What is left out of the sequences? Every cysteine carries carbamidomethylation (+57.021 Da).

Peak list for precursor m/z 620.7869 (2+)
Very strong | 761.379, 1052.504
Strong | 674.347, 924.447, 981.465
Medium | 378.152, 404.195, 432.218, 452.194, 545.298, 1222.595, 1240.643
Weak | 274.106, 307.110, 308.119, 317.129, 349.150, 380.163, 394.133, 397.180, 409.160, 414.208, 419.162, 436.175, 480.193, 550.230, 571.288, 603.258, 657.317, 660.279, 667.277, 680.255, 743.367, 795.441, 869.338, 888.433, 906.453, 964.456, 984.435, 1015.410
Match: GMAGYSELQER
Assignment confidence: 99%
Modifications: none; Molecular formula: C51H81N15O19S; Calculated mass: 1239.5554 Da; Precursor error: +3.1 ppm; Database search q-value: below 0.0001; Observed mass: 1239.559 Da
Peak annotations: 761.38 [y6], 1052.50 [y9], 981.47 [y8], 924.45 [y7], 674.35 [y5], 545.30 [y4], 432.22 [y3], 452.19 [a5], 480.19 [b5], 743.37 [y6-H2O], 414.21 [y3-H2O], 317.13 [b4], 657.32 [y5-NH3]

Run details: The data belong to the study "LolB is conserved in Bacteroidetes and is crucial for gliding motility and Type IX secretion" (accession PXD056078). The biological material was derived from Flavobacterium johnsoniae. The sample was digested using trypsin. Note that the instrument was timsTOF Pro.